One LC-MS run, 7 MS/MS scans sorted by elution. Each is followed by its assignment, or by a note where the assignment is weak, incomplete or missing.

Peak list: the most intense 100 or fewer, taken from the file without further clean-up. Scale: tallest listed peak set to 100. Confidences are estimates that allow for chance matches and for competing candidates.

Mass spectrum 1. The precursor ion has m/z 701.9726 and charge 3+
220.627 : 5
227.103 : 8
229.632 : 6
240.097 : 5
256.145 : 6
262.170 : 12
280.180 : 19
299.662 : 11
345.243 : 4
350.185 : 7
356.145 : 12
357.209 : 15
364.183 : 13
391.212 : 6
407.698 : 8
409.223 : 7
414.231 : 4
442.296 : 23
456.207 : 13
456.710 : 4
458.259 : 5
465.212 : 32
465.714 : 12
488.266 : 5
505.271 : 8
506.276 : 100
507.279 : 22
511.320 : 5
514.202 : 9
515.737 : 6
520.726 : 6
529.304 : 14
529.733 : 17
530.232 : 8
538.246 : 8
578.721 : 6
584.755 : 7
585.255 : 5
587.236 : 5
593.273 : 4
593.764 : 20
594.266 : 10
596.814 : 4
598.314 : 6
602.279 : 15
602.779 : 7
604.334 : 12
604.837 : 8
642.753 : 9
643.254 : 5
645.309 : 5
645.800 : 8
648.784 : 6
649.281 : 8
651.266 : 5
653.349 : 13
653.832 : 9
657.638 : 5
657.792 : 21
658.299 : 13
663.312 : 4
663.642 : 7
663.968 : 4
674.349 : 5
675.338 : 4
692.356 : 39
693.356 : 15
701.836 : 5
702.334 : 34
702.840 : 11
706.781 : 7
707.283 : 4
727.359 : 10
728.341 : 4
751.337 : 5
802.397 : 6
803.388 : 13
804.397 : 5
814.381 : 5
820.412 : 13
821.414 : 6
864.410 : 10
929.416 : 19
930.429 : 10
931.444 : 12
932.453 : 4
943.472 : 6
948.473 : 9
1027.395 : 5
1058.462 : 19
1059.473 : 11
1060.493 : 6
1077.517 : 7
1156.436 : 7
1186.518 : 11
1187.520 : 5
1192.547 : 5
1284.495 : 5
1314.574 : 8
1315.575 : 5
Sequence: R[+6.0201]GHTAS[+79.9663]ESDEQQWPEEK[+4.0251] - strong
Modifications: a heavy SILAC label on R1, phosphorylation on S6 and a SILAC label on K17
Formula: C77[13C]6H121[2H]4N26O36P
Theoretical neutral mass: 2102.8940 Da
Share of listed intensity explained: 67%
From protein: Sister chromatid cohesion protein PDS5 homolog B (PDS5B, Q9NTI5)
Order not fixed by the main ion series: R1-H3, A5-S8, E16-K17
Explained peaks: b4-H2O 2+ (220.627); internal PE (227.103); b4 2+ (229.632); b5-H2O 2+ (256.145); y2-H2O (262.170); y2 (280.180); b6-H3PO4 2+ (299.662); internal PEE (356.145); b3 (357.209); b7-H3PO4 2+ (364.183); y3-H2O (391.212); b8-H3PO4 2+ (407.698); y3 (409.223); b4 (458.259); b9-H3PO4 2+ (465.212); b9-H3PO4 2+ M+1 (465.714); y4-H2O (488.266); y4 (506.276); y4 M+1 (507.279); b9 2+ (514.202); b10-H3PO4 2+ (529.733); b10-H3PO4 2+ M+1 (530.232); b10 2+ (578.721); b11-H3PO4 2+ (593.764); b11-H3PO4 2+ M+1 (594.266); b6-H3PO4 (598.314); b11 2+ (642.753); b11 2+ M+1 (643.254); b12-H3PO4 2+ (657.792); b12-H3PO4 2+ M+1 (658.299); y5-H2O (674.349); y5 (692.356); y5 M+1 (693.356); b12 2+ (706.781); b12 2+ M+1 (707.283); b7-H3PO4 (727.359); y6-H2O (802.397); y6-NH3 (803.388); y6-NH3 M+1 (804.397); y6 (820.412); y6 M+1 (821.414); b9-H3PO4 (929.416); y7-NH3 (931.444); y7-NH3 M+1 (932.453); y7 (948.473); b9 (1027.395); b10-H3PO4 (1058.462); b10-H3PO4 M+1 (1059.473); y8-NH3 (1060.493); y8 (1077.517); b10 (1156.436); b11-H3PO4 (1186.518); b11-H3PO4 M+1 (1187.520); y9 (1192.547); b11 (1284.495); b12-H3PO4 (1314.574); b12-H3PO4 M+1 (1315.575)

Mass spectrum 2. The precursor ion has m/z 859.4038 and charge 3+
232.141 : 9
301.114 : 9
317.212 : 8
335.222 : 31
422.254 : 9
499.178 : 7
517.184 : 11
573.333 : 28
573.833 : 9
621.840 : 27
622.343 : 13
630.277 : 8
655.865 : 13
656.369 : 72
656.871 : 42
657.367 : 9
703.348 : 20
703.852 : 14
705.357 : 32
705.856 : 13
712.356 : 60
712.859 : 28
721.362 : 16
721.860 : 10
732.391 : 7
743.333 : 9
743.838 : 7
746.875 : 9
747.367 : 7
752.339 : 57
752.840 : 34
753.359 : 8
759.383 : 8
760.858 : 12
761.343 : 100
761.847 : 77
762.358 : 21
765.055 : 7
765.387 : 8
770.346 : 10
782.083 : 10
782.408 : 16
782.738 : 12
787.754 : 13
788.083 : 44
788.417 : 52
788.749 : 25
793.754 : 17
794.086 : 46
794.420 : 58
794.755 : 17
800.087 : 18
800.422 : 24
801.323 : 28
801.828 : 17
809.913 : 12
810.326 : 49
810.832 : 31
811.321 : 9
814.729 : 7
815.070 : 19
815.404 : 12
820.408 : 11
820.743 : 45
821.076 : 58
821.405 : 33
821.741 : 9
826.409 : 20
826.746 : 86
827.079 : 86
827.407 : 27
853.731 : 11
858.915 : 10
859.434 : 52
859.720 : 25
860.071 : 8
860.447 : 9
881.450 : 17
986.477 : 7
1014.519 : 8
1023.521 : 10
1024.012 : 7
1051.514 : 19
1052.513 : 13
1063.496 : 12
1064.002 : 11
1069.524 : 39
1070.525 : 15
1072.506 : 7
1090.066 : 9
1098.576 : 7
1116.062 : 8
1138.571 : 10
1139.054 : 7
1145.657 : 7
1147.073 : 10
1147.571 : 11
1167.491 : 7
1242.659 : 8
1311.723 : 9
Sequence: NADSEIK[+4.0251]HST[+79.9663]PS[+79.9663]PTR[+6.0201]YSLSPSK[+4.0251] - strong
Modifications: a SILAC label on K7, phosphorylation on T10, phosphorylation on S12, a heavy SILAC label on R15 and a SILAC label on K22
Formula: C96[13C]6H158[2H]8N30O43P2
Theoretical neutral mass: 2575.1904 Da
Share of listed intensity explained: 30%
From protein: E3 SUMO-protein ligase RanBP2 (RANBP2, P49792)
Order not fixed by the main ion series: N1-D3, S4-E5, K7-S9, P11-S12, P13-L18, P20-K22
Explained peaks: b3 (301.114); y3-H2O (317.212); y3 (335.222); y4 (422.254); b5-H2O (499.178); b5 (517.184); y10 2+ (573.333); y10 2+ M+1 (573.833); b6 (630.277); y12-H3PO4 2+ (656.369); y12-H3PO4 2+ M+1 (656.871); y12-H3PO4 2+ M+2 (657.367); y12 2+ (705.357); y12 2+ M+1 (705.856); y13-H3PO4 2+ (746.875); parent-H3PO4 3+ (826.746); parent-H3PO4 3+ M+1 (827.079); parent-H3PO4 3+ M+2 (827.407); parent-NH3 3+ (853.731); b8-H2O (881.450); b9 (986.477); b10-H3PO4 (1069.524); b10-H3PO4 M+1 (1070.525); b19-H3PO4 2+ (1072.506); y19 2+ (1138.571); y10 (1145.657); y20-H3PO4 2+ (1147.073); y20-H3PO4 2+ M+1 (1147.571); b10 (1167.491); y12-H3PO4 (1311.723)

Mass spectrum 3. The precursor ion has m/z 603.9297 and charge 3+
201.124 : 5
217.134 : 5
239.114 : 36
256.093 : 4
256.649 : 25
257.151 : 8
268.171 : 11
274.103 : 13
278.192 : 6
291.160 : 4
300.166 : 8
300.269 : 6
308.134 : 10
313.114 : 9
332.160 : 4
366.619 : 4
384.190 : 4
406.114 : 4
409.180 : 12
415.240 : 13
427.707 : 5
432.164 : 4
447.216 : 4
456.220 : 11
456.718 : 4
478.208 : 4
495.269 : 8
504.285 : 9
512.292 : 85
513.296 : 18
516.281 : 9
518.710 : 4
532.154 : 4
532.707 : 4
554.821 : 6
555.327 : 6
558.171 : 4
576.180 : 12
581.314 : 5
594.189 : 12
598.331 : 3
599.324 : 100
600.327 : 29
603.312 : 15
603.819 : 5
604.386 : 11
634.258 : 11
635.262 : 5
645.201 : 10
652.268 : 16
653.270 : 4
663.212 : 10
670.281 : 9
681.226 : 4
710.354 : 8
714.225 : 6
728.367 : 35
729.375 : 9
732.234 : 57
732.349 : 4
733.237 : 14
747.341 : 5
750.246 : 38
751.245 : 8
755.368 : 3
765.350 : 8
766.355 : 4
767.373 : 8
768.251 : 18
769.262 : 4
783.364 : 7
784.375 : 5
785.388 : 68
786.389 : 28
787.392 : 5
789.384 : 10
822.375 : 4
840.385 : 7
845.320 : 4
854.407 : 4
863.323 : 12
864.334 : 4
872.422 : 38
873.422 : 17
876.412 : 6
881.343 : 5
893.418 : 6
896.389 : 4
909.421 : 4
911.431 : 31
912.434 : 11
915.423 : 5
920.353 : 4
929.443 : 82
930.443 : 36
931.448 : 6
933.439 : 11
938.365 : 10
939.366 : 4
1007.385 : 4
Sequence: THS[+79.9663]TSSSLGSGESPFSR[+6.0201] - strong
Modifications: phosphorylation on S3 and a heavy SILAC label on R17
Formula: C64[13C]6H111N22O32P
Theoretical neutral mass: 1808.7674 Da
Share of listed intensity explained: 76%
From protein: Protein NDRG3 (NDRG3, Q9UGV2)
Order not fixed by the main ion series: T1-H2, T4-S5, S16-R17
Explained peaks: internal SL (201.124); b2 (239.114); internal SGE-H2O (256.093); y4 2+ (256.649); y4 2+ M+1 (257.151); y2 (268.171); internal SGE (274.103); y5-H2O 2+ (291.160); y5 2+ (300.166); b3-H3PO4 (308.134); internal SPF (332.160); y7-H2O 2+ (384.190); b3 (406.114); b4-H3PO4 (409.180); y3 (415.240); y8-H2O 2+ (427.707); b8-H2O 2+ (432.164); y9-H2O 2+ (456.220); y9-H2O 2+ M+1 (456.718); y4-NH3 (495.269); y4 (512.292); y4 M+1 (513.296); b11-H2O 2+ (532.707); b5-H2O (576.180); y5-H2O (581.314); b5 (594.189); y5 (599.324); y5 M+1 (600.327); b6-H2O (663.212); b7-H3PO4 (670.281); b6 (681.226); y6-H2O (710.354); y6 (728.367); y6 M+1 (729.375); b7-H2O (750.246); b7-H2O M+1 (751.245); y7-H2O (767.373); b7 (768.251); b8-H3PO4 (783.364); y7 (785.388); y7 M+1 (786.389); y7 M+2 (787.392); b9-H3PO4 (840.385); y8-H2O (854.407); b8-H2O (863.323); b8-H2O M+1 (864.334); y8 (872.422); y8 M+1 (873.422); b8 (881.343); y9-H2O (911.431); y9-H2O M+1 (912.434); b9-H2O (920.353); y9 (929.443); y9 M+1 (930.443); y9 M+2 (931.448); b9 (938.365); b9 M+1 (939.366); b10-H2O (1007.385)

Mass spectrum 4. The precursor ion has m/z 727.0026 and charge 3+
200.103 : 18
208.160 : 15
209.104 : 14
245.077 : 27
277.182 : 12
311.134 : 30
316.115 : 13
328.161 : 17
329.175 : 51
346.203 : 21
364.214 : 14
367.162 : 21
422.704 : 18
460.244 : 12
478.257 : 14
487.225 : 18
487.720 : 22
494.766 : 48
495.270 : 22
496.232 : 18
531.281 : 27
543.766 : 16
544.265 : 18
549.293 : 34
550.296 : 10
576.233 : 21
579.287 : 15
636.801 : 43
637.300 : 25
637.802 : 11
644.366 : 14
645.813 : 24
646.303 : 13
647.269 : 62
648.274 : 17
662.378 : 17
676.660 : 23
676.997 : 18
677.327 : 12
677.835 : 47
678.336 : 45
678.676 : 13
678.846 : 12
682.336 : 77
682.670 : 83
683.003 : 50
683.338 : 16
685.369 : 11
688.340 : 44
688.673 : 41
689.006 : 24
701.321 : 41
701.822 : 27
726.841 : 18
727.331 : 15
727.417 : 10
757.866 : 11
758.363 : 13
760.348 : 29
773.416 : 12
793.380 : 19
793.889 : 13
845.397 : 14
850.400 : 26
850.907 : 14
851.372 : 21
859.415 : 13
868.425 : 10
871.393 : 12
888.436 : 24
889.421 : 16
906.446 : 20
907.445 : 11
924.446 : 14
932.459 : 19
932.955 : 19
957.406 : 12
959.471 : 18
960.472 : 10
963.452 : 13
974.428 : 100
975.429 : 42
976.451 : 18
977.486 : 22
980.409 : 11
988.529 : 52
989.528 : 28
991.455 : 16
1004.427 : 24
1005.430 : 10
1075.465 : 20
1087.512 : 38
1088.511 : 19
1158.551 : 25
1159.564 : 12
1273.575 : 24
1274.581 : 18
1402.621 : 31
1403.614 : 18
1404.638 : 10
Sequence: QAQQER[+6.0201]DELADEIANSS[+79.9663]GK[+4.0251] - strong; QAQQER[+6.0201]DELADEIANS[+79.9663]SGK[+4.0251] - very weak
The fragments leave the site open.
Modifications: a heavy SILAC label on R6, phosphorylation on S17 and a SILAC label on K19
Formula: C77[13C]6H134[2H]4N27O39P
Theoretical neutral mass: 2177.9835 Da
Share of listed intensity explained: 53%
From protein: Myosin-9 (MYH9, P35579)
Order not fixed by the main ion series: Q1-A2, Q4-E8, S16-S17, G18-K19
Explained peaks for the leading candidate: b2 (200.103); y2 (208.160); internal DE (245.077); y3-H3PO4 (277.182); b3-NH3 (311.134); internal ADE (316.115); b3 (328.161); y4-H3PO4 (364.214); b7-H2O 2+ (422.704); y5-H3PO4 (478.257); b8-H2O 2+ (487.225); b8-NH3 2+ (487.720); b8 2+ (496.232); b9-H2O 2+ (543.766); b9-NH3 2+ (544.265); y6-H3PO4 (549.293); y6-H3PO4 M+1 (550.296); y5 (576.233); b10-H2O 2+ (579.287); b11-H2O 2+ (636.801); b11-H2O 2+ M+1 (637.300); b11-H2O 2+ M+2 (637.802); b11 2+ (645.813); y6 (647.269); y6 M+1 (648.274); y7-H3PO4 (662.378); b12-H2O 2+ (701.321); b12-H2O 2+ M+1 (701.822); b13-H2O 2+ (757.866); b13-NH3 2+ (758.363); y7 (760.348); b14-H2O 2+ (793.380); b14-H2O 2+ M+1 (793.889); b7-NH3 (845.397); b15-H2O 2+ (850.400); b15-H2O 2+ M+1 (850.907); b15 2+ (859.415); y8-H2O (871.393); y9-H3PO4 (906.446); y9-H3PO4 M+1 (907.445); b8-NH3 (974.428); b8-NH3 M+1 (975.429); y10-H3PO4 (977.486); b8 (991.455); y9 (1004.427); y9 M+1 (1005.430); y10 (1075.465); b9-NH3 (1087.512); b9-NH3 M+1 (1088.511); b10-NH3 (1158.551); b10-NH3 M+1 (1159.564); b11-NH3 (1273.575); b11-NH3 M+1 (1274.581); b12-NH3 (1402.621); b12-NH3 M+1 (1403.614)

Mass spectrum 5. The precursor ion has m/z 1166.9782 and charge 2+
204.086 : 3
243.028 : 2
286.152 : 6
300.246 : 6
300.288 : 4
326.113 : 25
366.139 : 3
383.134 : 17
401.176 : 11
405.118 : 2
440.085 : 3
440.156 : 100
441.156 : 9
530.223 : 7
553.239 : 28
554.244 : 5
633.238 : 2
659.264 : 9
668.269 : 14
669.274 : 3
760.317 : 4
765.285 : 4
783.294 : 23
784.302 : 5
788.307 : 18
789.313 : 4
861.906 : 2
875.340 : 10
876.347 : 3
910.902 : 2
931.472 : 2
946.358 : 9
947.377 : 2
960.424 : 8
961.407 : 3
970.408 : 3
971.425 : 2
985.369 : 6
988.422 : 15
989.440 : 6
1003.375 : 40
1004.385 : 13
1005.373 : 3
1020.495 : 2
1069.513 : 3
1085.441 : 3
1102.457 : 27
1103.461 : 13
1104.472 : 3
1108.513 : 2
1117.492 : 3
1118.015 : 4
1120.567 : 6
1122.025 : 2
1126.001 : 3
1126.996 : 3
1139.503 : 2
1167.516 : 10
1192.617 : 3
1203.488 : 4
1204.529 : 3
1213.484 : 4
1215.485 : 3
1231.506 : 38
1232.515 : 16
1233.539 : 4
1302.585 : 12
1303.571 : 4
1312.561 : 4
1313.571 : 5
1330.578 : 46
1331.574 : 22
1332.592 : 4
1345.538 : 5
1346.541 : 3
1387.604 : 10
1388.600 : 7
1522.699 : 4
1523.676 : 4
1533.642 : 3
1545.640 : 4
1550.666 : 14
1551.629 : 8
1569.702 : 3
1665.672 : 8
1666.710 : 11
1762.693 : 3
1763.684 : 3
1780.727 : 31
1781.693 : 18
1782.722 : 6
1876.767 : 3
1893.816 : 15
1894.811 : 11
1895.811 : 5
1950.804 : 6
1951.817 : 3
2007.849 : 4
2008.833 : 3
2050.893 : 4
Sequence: REDEEESLNEVGYDDIGGC[+47.9847]R - strong
Modifications: trioxidation on C19
Formula: C91H141N27O43S
Theoretical neutral mass: 2331.9397 Da
Share of listed intensity explained: 80%
From protein: Transitional endoplasmic reticulum ATPase (VCP, P55072)
Order not fixed by the main ion series: R1-E2, C19-R20
Explained peaks: b2 (286.152); y2 (326.113); y3 (383.134); b3 (401.176); y4 (440.156); y4 M+1 (441.156); b4 (530.223); y5 (553.239); y5 M+1 (554.244); b5 (659.264); y6 (668.269); y6 M+1 (669.274); y7-H2O (765.285); y7 (783.294); y7 M+1 (784.302); b6 (788.307); b6 M+1 (789.313); b7 (875.340); b7 M+1 (876.347); y8 (946.358); a8 (960.424); b8-H2O (970.408); y9-H2O (985.369); b8 (988.422); y9 (1003.375); y9 M+1 (1004.385); b9-NH3 (1085.441); b9 (1102.457); b9 M+1 (1103.461); b9 M+2 (1104.472); b10-H2O (1213.484); b10 (1231.506); b10 M+1 (1232.515); a11 (1302.585); b11-H2O (1312.561); b11-NH3 (1313.571); b11 (1330.578); b11 M+1 (1331.574); y12 (1345.538); y12 M+1 (1346.541); b12 (1387.604); b12 M+1 (1388.600); b13-NH3 (1533.642); y14 (1545.640); b13 (1550.666); b14 (1665.672); b15-H2O (1762.693); b15-H2O M+1 (1763.684); b15 (1780.727); b16-NH3 (1876.767); b16 (1893.816); b16 M+1 (1894.811); b16 M+2 (1895.811); b17 (1950.804); b17 M+1 (1951.817); b18 (2007.849)

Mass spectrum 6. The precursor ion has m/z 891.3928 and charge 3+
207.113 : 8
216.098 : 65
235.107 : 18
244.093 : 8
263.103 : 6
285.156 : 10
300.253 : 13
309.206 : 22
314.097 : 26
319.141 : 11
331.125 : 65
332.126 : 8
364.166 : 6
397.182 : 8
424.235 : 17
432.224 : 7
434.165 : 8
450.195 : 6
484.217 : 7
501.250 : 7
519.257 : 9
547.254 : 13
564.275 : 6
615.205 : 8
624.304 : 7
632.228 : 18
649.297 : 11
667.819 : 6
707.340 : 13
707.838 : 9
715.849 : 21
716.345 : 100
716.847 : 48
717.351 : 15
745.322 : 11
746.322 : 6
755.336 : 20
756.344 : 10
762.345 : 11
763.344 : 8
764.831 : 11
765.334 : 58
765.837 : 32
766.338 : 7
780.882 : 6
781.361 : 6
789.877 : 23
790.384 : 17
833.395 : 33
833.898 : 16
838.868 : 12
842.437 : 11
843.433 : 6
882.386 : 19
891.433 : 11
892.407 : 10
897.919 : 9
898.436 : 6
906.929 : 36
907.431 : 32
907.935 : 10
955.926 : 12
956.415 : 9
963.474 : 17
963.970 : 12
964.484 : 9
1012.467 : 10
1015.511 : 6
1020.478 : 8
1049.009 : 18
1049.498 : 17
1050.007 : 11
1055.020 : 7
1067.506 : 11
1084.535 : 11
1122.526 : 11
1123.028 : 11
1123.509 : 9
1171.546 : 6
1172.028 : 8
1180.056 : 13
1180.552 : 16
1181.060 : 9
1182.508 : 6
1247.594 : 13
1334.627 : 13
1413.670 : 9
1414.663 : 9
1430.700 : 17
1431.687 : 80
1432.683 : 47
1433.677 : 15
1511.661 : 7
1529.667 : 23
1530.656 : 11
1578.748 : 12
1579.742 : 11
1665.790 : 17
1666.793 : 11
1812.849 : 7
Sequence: SQDFGNLFSFPSYS[+79.9663]QK[+4.0251]SEDDSAK[+4.0251] - very strong
Modifications: phosphorylation on S14, a SILAC label on K16 and a SILAC label on K23
Formula: C113H155[2H]8N28O45P
Theoretical neutral mass: 2671.1567 Da
Share of listed intensity explained: 78%
From protein: DNA topoisomerase 2-beta (TOP2B, Q02880)
Order not fixed by the main ion series: S1-Q2, F4-N6, P11-Y13, Q15-K16, S17-D19, S21-K23
Explained peaks: internal FS-CO (207.113); b2 (216.098); internal FS (235.107); internal QD (244.093); internal DF (263.103); internal GNL (285.156); y3 (309.206); b3-NH3 (314.097); internal FGN (319.141); b3 (331.125); b3 M+1 (332.126); y4 (424.235); internal FGNL (432.224); internal DFGN (434.165); y11-H3PO4 2+ (624.304); b6-NH3 (632.228); y12-H3PO4 2+ (667.819); y13-H3PO4 2+ (716.345); y13-H3PO4 2+ M+1 (716.847); y13-H3PO4 2+ M+2 (717.351); b7-NH3 (745.322); b7-NH3 M+1 (746.322); y7 (755.336); y7 M+1 (756.344); b7 (762.345); b7 M+1 (763.344); y13 2+ (765.334); y13 2+ M+1 (765.837); y13 2+ M+2 (766.338); y14-H3PO4 2+ (789.877); y14-H3PO4 2+ M+1 (790.384); y15-H3PO4 2+ (833.395); y15-H3PO4 2+ M+1 (833.898); y14 2+ (838.868); y15 2+ (882.386); y16-H3PO4 2+ (906.929); y16-H3PO4 2+ M+1 (907.431); y16-H3PO4 2+ M+2 (907.935); y16 2+ (955.926); y17-H3PO4 2+ (963.474); y17-H3PO4 2+ M+1 (963.970); y17 2+ (1012.467); y9 (1015.511); y19-H3PO4 2+ (1049.009); y10-H3PO4 (1084.535); y20-H3PO4 2+ (1122.526); y20-H3PO4 2+ M+1 (1123.028); y21-H3PO4 2+ (1180.056); y21-H3PO4 2+ M+1 (1180.552); y21-H3PO4 2+ M+2 (1181.060); y10 (1182.508); y11-H3PO4 (1247.594); y12-H3PO4 (1334.627); y13-H3PO4 (1431.687); y13-H3PO4 M+1 (1432.683); y13-H3PO4 M+2 (1433.677); y13-H2O (1511.661); y13 (1529.667); y14-H3PO4 (1578.748); y14-H3PO4 M+1 (1579.742); y15-H3PO4 (1665.790); y15-H3PO4 M+1 (1666.793); y16-H3PO4 (1812.849)

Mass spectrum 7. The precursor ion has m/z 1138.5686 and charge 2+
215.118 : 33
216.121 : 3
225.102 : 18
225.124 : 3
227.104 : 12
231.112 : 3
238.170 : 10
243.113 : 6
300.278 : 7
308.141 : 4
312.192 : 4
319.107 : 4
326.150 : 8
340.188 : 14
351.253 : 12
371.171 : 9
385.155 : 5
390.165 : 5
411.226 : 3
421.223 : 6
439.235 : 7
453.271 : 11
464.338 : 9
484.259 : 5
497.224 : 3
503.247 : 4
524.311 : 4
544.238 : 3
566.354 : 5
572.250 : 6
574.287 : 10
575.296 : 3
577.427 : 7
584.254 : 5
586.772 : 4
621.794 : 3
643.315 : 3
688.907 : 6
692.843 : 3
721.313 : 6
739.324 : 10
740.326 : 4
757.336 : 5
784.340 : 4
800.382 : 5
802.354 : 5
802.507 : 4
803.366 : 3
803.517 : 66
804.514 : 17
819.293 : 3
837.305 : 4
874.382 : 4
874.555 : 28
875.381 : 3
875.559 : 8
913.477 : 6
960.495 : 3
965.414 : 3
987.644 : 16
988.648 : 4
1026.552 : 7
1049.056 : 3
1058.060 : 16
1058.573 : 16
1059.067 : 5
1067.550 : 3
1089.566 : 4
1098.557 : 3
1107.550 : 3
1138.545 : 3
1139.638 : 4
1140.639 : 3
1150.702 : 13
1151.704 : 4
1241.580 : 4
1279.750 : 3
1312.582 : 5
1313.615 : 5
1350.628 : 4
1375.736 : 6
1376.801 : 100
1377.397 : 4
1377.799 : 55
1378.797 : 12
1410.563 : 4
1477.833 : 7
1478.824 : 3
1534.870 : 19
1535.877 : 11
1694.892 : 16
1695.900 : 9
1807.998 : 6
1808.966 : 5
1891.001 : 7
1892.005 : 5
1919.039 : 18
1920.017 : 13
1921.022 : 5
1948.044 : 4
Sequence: T[+79.9663]WTLC[+57.0215]GTPEYLAPEIILSK[+4.0251] - weak; TWT[+79.9663]LC[+57.0215]GTPEYLAPEIILSK[+4.0251] - very weak
The fragments leave the site open.
Explained peaks for the leading candidate: internal PE (227.104); y2 (238.170); internal C[+57.0215]GT (319.107); internal PEI (340.188); y3 (351.253); b3-H3PO4 (371.171); internal PEY (390.165); internal LAPE (411.226); internal PEII (453.271); y4 (464.338); b4-H3PO4 (484.259); internal PEYL (503.247); internal PEIIL (566.354); internal PEYLA (574.287); y5 (577.427); y12 2+ (688.907); b7-H3PO4 (802.354); y7 (803.517); y7 M+1 (804.514); y8 (874.555); y8 M+1 (875.559); y9 (987.644); y9 M+1 (988.648); parent-H3PO4 2+ (1089.566); y10 (1150.702); y10 M+1 (1151.704); y11 (1279.750); y12 (1376.801); y12 M+1 (1377.799); y12 M+2 (1378.797); y13 (1477.833); y13 M+1 (1478.824); y14 (1534.870); y14 M+1 (1535.877); y15 (1694.892); y15 M+1 (1695.900); y16 (1807.998); y17-H2O (1891.001); y17-H2O M+1 (1892.005)

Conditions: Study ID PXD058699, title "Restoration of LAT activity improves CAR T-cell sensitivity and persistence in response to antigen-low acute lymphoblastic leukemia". This one is from Homo sapiens. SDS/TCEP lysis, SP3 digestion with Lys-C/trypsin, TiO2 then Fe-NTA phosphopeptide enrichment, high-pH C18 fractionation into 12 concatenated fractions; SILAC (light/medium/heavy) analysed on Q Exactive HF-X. Sample conditions: strain: Jurkat (CD22BBz CAR clone) co-incubated with NALM6; material: cells; time: 15 min co-incubation; extract: phosphopeptides (TiO2 and Fe-NTA enrichment); fraction: high pH fraction 5. The sample was digested using trypsin. Setup: Q Exactive HF-X, HCD.